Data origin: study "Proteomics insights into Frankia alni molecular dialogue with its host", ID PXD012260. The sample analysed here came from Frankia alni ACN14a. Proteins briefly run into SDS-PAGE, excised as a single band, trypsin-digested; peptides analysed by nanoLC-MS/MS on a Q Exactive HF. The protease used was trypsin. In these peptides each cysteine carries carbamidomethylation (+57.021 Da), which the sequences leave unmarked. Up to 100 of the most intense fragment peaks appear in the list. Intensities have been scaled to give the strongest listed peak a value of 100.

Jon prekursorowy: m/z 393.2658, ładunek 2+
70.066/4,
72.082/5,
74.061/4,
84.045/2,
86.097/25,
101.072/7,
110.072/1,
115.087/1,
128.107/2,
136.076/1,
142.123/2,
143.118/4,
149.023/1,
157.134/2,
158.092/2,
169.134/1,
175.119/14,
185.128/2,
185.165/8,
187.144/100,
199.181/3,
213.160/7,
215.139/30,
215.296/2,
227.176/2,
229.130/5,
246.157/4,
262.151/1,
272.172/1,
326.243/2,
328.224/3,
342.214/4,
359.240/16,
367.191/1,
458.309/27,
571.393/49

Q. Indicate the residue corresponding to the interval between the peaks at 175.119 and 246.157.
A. That is a gap of 71.038, so it matches alanine (A) (residue mass 71.037).

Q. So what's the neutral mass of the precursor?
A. 784.517 Da, where the mass equals 2 times (m/z − 1.00728).

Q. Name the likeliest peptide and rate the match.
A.
1) TLLVIAR (99%)

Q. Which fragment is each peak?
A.
mz,ion
175.12,y1
246.16,y2
359.24,y3
458.31,y4
571.39,y5
215.14,b2
328.22,b3
158.09,y1-17
229.13,y2-17
342.21,y3-17
74.06,a1
187.14,a2
157.13,IA-28 internal
185.13,IA internal
185.17,LV-28 internal
199.18,LL-28 internal
213.16,LV internal
227.18,LL internal
326.24,LLV internal
72.08,imm V
86.10,imm L/I